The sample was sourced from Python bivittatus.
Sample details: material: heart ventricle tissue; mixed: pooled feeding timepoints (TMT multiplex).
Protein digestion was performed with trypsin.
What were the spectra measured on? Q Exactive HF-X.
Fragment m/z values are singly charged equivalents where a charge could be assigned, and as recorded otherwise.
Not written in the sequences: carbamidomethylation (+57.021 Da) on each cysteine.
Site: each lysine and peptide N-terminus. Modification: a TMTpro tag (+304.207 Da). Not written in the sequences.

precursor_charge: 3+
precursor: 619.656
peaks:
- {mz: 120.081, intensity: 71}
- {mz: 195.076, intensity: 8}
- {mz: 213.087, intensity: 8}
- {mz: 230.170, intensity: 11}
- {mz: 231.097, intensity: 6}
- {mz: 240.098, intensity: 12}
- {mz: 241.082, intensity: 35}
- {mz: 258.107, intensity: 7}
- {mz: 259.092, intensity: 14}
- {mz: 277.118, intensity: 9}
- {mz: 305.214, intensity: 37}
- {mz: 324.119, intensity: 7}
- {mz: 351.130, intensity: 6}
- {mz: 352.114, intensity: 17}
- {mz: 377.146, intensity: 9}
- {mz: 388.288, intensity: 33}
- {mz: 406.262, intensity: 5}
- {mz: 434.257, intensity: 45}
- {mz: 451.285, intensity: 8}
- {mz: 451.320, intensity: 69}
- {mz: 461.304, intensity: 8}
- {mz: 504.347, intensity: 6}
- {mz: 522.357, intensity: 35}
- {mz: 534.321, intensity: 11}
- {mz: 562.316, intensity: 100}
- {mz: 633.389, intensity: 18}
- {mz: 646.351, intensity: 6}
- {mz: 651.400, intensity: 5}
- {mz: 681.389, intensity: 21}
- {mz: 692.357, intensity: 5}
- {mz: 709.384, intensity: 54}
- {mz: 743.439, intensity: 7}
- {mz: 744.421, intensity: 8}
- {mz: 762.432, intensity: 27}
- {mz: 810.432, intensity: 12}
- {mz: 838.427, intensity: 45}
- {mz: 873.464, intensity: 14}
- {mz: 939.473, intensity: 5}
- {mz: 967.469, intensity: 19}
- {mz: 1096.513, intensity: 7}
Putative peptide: EQFEEEQE(-h2o)AK (70%); else EQFEEE(-h2o)QEAK (10%); else anything else (20%)
Interpreted peaks under the best match: imm(F) at 120.081, int. EE-CO at 231.097, int. QE(-h2o) at 240.098, int. EE-H2O at 241.082, int. EQ at 258.107, int. EE at 259.092, int. FE at 277.118, whole tag at 305.214, a1 at 406.262, b1 at 434.257, y1 at 451.320, y2-H2O at 504.347, y2 at 522.357, a2 at 534.321, b2 at 562.316, y3 at 633.389, a3 at 681.389, b3-NH3 at 692.357, b3 at 709.384, y4-H2O at 743.439, y4-NH3 at 744.421, a4 at 810.432, b4 at 838.427, y5-NH3 at 873.464, a5 at 939.473, b5 at 967.469, b6 at 1096.513